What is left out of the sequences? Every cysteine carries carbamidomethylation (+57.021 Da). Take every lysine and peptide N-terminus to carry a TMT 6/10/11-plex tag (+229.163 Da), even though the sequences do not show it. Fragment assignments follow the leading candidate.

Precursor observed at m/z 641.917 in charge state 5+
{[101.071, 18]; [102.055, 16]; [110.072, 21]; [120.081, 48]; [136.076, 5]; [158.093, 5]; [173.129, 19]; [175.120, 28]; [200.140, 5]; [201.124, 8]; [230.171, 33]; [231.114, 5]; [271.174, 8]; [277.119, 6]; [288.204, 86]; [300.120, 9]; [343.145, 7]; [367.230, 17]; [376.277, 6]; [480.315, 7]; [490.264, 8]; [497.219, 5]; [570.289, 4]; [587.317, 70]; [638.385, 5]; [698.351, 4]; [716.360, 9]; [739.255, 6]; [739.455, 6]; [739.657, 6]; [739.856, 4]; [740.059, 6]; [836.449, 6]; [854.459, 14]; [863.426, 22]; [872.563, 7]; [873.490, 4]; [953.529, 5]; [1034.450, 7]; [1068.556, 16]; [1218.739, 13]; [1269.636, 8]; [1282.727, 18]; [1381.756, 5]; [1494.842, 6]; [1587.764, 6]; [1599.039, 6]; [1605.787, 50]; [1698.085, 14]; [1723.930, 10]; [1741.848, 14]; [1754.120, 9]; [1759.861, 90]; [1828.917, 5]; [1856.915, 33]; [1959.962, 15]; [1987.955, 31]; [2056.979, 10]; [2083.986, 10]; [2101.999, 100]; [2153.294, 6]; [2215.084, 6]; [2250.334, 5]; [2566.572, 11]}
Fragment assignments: y1+ = 175.120, y2+ = 288.204, y4+ = 490.264, y5+ = 587.317, y6+ = 716.360, y7+ = 863.426, b1+ = 367.230, b2+ = 480.315, b4+ = 638.385, b6+ = 854.459, b7+ = 953.529, b8+ = 1068.556, b12+ = 1605.787, b14+ = 1759.861, b15+ = 1856.915, b16+ = 1987.955, b17+ = 2101.999, b18+ = 2215.084, y1-NH3+ = 158.093, y2-NH3+ = 271.174, y5-NH3+ = 570.289, y6-H2O+ = 698.351, b6-H2O+ = 836.449, b12-H2O+ = 1587.764, b14-H2O+ = 1741.848, b17-H2O+ = 2083.986, a15+ = 1828.917, a16+ = 1959.962, internal FE = 277.119, internal PSD = 300.120, internal PMN = 343.145, internal PGPMN = 497.219, Q immonium = 101.071, E immonium = 102.055, H immonium = 110.072, F immonium = 120.081, whole tag = 230.171
Suggested sequence: HLGTSEVDHERDPGPMNIQFEPSDLR - 99%
Elemental formula: C134[13C]4H214N39[15N]O46S; Intensity explained: 79%; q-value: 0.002; From protein: Neutral amino acid transporter 9 (SLC38A9, Q8NBW4); Protein positions: 10-35; Species: Homo sapiens; Precursor neutral mass: 3204.549 Da; Residues the ladder does not order: G3-T4, S5-E6, H9-D12, P13-G14, S23-D24

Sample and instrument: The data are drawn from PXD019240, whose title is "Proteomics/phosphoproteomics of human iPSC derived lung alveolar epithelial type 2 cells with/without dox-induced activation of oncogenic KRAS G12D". Origin (species): Homo sapiens. Conditions of this sample: strain: iPSC line with NKX2-1 GFP and SFTPC tdTomato reporters; material: iPSC-derived alveolar epithelial type 2 cells; genotype: doxycycline-inducible KRAS G12D in AAVS1; extract: whole proteome; tmt mix: doxycycline vs vehicle. Digested with trypsin. MS/MS acquired on Q Exactive HF-X. Charge deconvolution was applied to those fragments whose charge was readable.